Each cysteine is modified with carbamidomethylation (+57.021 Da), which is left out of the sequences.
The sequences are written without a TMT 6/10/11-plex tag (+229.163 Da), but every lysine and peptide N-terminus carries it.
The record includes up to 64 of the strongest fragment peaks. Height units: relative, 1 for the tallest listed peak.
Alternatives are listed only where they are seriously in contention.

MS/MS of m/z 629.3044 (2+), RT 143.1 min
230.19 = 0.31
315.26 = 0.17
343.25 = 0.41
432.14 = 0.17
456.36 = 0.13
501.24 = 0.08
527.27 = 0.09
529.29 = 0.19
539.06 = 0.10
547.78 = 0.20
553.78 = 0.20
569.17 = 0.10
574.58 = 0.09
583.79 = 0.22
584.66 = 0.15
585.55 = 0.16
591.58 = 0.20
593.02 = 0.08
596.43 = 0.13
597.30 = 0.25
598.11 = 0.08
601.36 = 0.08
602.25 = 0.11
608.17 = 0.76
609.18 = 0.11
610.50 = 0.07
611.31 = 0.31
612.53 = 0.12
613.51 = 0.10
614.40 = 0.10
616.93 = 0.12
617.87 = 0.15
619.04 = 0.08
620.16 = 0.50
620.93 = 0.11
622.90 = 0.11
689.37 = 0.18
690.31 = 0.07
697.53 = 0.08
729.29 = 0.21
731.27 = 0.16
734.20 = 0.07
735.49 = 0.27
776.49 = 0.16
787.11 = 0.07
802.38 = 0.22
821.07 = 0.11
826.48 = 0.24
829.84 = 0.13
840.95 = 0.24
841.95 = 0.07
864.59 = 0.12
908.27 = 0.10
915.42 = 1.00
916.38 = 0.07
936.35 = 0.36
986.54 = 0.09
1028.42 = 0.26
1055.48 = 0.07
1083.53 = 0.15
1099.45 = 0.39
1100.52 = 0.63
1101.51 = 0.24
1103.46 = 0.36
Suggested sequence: LWCSCFR
ID confidence: firm, 99%
PTMs: only the fixed ones
Precursor error: -4.4 ppm
Backbone bonds with an ion: 6 of 6
Labelled peaks:
315.26: a1
343.25: b1
501.24: a2
529.29: b2
569.17: y4
620.16: prec-H2O 2+
689.37: b3
690.31: b3 isotope
729.29: y5
776.49: b4
915.42: y6
916.38: y6 isotope
936.35: b5
1055.48: a6
1083.53: b6

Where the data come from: The sample is from Rattus norvegicus. Recorded for this sample: strain: Han Wistar (RjHan:WI); time: 12 weeks on diet; diet: CDAA and CSAA animals mixed in one TMT plex. The proteins had been digested by trypsin. Instrument = Orbitrap Fusion Lumos; fragmentation = CID. Fragment masses are of low resolution, good to about 0.5 m/z.